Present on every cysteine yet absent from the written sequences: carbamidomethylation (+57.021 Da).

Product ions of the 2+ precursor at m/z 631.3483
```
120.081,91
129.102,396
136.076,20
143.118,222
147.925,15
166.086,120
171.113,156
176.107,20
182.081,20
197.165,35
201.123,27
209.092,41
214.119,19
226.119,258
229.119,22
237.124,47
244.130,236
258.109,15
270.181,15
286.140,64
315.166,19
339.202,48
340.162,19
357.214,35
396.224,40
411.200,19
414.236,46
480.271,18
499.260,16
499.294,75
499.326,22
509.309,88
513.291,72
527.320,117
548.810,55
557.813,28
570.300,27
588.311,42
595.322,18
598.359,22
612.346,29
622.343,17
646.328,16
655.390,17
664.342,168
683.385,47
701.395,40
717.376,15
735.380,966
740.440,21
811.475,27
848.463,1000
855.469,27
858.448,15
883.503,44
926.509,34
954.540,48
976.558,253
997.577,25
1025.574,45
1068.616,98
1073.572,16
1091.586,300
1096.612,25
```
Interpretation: GLDKLAERAAAF (confident)
Mods: none
Molecular formula: C56H92N16O17
Mass error: -0.5 ppm
Bond coverage: 9 of 11
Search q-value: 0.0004
From protein: Fructose-bisphosphate aldolase 2 (aldo-2, P46563)
Termini: one end was not made by the enzyme
Stretches of unproven order: G1-L2, E7-R8
Fragment assignments:
imm(F)	120.081
a2	143.118
y1	166.086
b2	171.113
LD-CO internal	201.123
AAA internal	214.119
LD internal	229.119
y2	237.124
DK internal	244.130
b3	286.140
LDK internal	357.214
b4-H2O	396.224
b4	414.236
y9-NH3(2+)	480.271
a5	499.326
b5-H2O	509.309
b10(2+)	513.291
b5	527.320
b11(2+)	548.810
b6	598.359
parent-H2O(2+)	622.343
y6-H2O	646.328
y6	664.342
y7	735.380
y8	848.463
b8	883.503
b9	954.540
y9	976.558
a10	997.577
b10	1025.574
a11	1068.616
y10-H2O	1073.572
y10	1091.586
b11	1096.612

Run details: The sample was obtained from Caenorhabditis elegans. Recorded for this sample: strain: syp-4::ha(ie29); gfp::cosa-1(meIs8); genotype: HA-tagged SYP-4, GFP-tagged COSA-1; material: meiotic nuclei from germline; time: young adult (48 hours after L1); medium: peptone-enriched nematode growth medium with E. coli OP50; treatment: bait: anti-HA antibody (SYP-4::HA); extract: anti-HA immunoprecipitation, in-gel digestion. Proteins were subjected to digestion with chymotrypsin.